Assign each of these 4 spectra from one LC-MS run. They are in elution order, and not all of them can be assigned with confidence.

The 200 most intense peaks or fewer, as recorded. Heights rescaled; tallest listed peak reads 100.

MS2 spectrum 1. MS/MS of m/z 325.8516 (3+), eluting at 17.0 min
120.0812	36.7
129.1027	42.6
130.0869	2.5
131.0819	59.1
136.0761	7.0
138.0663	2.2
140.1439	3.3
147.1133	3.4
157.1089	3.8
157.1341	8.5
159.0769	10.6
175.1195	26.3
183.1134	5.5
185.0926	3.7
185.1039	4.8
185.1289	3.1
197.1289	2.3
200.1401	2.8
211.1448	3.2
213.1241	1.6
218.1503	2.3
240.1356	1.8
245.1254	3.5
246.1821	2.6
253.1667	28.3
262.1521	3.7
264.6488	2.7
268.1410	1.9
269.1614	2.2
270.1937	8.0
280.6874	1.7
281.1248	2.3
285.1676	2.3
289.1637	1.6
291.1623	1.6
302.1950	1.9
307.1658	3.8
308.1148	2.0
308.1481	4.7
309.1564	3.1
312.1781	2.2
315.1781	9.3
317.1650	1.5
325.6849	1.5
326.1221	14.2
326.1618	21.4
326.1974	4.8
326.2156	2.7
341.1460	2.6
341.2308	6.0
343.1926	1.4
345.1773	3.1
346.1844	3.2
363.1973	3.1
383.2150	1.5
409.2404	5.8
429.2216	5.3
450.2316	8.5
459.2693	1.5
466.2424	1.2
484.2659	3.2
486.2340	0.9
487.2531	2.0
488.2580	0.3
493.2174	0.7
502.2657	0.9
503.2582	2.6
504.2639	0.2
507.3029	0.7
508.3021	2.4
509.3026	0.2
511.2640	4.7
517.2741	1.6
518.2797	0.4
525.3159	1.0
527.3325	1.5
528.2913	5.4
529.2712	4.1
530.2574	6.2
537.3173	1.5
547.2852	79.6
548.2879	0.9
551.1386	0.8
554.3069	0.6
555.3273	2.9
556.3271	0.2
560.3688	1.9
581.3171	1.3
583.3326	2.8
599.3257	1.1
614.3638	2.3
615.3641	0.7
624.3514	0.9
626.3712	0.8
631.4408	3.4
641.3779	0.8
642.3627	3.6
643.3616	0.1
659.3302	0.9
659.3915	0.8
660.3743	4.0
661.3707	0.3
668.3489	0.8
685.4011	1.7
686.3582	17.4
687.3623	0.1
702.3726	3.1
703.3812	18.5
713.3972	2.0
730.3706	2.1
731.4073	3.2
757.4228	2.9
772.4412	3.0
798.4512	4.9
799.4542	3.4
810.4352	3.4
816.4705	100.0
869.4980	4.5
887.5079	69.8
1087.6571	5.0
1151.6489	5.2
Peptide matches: not identified

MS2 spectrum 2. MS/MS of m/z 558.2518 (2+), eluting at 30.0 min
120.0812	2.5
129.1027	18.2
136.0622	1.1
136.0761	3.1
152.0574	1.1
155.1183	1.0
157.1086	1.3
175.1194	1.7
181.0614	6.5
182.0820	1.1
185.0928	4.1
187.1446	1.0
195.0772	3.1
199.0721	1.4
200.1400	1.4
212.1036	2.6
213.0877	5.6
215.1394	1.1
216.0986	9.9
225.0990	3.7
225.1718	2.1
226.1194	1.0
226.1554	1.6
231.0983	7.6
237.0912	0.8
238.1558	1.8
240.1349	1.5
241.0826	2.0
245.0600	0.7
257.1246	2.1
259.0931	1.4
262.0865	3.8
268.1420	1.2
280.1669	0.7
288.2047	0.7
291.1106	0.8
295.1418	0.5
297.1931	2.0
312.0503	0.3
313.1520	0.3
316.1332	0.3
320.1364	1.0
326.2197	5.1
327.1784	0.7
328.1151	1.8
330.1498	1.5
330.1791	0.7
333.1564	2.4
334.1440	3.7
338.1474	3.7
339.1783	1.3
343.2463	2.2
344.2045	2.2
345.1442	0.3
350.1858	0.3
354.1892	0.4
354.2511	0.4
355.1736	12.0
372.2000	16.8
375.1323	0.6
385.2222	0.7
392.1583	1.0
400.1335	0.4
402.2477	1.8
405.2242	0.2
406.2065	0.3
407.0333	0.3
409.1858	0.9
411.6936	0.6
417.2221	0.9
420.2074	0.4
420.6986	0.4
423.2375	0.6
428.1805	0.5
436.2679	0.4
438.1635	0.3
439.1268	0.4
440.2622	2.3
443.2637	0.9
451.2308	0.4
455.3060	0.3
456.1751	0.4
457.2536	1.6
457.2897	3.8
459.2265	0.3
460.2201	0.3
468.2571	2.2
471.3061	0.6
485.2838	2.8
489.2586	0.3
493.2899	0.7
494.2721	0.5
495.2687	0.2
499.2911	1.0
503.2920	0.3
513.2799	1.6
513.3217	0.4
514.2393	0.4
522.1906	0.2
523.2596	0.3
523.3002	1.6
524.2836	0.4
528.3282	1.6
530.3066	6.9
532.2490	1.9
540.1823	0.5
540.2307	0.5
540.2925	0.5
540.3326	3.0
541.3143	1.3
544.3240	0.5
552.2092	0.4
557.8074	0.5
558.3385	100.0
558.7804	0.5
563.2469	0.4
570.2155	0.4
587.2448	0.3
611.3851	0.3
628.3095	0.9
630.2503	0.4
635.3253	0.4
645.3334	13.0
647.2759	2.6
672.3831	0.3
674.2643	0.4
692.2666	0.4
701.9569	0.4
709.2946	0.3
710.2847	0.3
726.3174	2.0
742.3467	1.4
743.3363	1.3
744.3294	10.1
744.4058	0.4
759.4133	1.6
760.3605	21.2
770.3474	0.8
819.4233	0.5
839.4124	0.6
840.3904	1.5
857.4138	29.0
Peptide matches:
- EEPDDQNRI: 99%
Explained peaks: 288.20 -> y2 | 402.25 -> y3 | 530.31 -> y4 | 645.33 -> y5 | 760.36 -> y6 | 857.41 -> y7 | 259.09 -> b2 | 385.22 -> y3-NH3 | 513.28 -> y4-NH3 | 628.31 -> y5-NH3 | 742.35 -> y6-H2O | 743.34 -> y6-NH3 | 840.39 -> y7-NH3 | 420.21 -> y7-H2O^2 | 420.70 -> y7-NH3^2 | 241.08 -> b2-H2O | 231.10 -> a2 | 328.12 -> internal PDD | 456.18 -> internal PDDQ | 514.24 -> internal DQNR | 570.22 -> internal PDDQN | 726.32 -> internal PDDQNR

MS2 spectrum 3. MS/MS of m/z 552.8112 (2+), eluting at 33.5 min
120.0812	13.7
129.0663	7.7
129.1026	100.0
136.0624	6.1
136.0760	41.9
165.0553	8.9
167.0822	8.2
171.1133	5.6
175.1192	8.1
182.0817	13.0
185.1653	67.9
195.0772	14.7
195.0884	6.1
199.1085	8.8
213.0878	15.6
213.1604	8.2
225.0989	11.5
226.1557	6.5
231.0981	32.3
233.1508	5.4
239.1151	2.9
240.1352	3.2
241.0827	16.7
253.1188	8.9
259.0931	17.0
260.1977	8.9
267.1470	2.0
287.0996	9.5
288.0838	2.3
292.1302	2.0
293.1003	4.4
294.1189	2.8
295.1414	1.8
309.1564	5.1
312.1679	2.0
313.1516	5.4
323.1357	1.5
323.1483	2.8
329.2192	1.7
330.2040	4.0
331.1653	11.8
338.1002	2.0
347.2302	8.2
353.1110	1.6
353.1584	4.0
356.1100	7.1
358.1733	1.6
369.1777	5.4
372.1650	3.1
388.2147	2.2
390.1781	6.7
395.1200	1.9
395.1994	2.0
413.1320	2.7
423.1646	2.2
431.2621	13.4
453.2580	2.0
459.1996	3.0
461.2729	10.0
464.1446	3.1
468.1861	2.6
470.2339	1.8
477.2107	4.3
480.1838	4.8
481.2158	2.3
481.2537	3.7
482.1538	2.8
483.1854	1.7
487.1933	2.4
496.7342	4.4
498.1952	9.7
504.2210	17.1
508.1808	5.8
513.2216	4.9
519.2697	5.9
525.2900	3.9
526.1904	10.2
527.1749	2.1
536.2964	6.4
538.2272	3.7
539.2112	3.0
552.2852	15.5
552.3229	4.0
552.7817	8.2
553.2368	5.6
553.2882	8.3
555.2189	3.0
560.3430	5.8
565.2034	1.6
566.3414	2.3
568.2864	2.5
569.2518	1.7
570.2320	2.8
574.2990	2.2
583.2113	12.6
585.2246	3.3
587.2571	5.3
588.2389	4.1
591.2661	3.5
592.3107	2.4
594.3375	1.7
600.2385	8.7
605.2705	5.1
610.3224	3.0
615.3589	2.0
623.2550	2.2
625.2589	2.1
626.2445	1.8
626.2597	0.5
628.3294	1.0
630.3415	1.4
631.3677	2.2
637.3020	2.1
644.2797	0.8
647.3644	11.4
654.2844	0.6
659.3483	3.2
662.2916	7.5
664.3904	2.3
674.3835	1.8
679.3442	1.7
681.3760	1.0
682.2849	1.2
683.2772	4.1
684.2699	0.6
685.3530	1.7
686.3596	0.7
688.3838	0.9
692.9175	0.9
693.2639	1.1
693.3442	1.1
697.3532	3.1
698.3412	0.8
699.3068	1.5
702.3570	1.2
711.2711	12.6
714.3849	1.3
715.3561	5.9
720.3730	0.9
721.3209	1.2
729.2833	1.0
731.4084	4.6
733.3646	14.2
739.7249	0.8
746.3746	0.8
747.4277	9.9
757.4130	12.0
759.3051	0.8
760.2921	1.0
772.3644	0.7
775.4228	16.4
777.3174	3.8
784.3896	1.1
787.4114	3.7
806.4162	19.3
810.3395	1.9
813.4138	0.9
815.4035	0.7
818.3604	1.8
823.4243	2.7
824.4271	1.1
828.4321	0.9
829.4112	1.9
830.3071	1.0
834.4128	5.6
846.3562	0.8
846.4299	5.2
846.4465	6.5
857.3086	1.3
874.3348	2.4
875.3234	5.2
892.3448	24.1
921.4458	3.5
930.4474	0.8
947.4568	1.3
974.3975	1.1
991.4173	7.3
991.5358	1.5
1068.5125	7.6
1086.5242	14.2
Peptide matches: not identified

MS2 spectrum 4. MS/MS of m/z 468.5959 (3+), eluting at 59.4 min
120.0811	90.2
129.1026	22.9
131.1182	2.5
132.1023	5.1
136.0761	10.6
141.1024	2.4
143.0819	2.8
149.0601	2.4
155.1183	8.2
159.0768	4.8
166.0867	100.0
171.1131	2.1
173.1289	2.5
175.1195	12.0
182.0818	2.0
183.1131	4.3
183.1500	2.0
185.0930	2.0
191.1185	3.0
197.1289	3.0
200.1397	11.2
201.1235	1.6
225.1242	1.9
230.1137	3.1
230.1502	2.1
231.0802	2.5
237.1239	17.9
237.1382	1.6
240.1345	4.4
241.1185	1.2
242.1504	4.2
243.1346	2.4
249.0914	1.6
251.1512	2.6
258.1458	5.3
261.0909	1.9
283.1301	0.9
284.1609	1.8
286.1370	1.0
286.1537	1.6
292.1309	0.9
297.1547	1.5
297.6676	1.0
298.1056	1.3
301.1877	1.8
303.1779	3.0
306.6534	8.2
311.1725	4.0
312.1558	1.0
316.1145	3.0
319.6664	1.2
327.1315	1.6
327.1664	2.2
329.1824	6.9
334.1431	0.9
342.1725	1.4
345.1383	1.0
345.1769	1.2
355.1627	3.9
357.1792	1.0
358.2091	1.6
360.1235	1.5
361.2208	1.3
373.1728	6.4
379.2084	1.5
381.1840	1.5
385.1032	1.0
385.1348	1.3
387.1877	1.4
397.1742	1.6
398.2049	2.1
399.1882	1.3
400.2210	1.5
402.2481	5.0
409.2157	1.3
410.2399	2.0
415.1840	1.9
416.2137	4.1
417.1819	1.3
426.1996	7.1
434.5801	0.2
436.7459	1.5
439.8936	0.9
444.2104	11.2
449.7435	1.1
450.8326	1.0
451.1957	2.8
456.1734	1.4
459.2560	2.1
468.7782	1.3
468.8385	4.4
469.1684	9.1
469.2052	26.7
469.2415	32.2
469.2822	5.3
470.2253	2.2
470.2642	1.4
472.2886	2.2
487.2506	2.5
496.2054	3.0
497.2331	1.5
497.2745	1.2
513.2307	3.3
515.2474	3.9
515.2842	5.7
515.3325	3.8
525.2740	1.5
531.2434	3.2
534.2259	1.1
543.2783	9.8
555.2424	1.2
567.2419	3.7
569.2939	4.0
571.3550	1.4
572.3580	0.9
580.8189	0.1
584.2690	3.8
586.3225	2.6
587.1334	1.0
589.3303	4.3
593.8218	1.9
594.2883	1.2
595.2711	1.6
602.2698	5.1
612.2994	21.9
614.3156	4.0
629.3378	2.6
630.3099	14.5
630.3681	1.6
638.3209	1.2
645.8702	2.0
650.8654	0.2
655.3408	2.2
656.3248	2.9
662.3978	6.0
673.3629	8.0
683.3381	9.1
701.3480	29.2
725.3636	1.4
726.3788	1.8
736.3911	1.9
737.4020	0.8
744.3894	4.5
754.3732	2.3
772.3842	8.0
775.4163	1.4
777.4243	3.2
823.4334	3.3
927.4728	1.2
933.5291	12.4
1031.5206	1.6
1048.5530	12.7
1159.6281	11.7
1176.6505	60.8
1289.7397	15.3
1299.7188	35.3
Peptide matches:
- NLKDRDFLVQR: 99%
Explained peaks: 175.12 -> y1 | 303.18 -> y2 | 402.25 -> y3 | 515.33 -> y4 | 662.40 -> y5 | 777.42 -> y6 | 933.53 -> y7 | 1048.55 -> y8 | 1176.65 -> y9 | 1289.74 -> y10 | 286.15 -> y2-NH3 | 1031.52 -> y8-NH3 | 1159.63 -> y9-NH3 | 725.36 -> b6-NH3 | 200.14 -> a2 | 120.08 -> imm(F)

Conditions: Sample from Homo sapiens. Conditions of this sample: material: lung tumor tissue; clinical group: non-small cell lung carcinoma; extract: MHC class I immunoprecipitation (W6/32), eluted peptides. Note that the peptides were measured with no protease digestion. Mass spectrometer: orbitrap.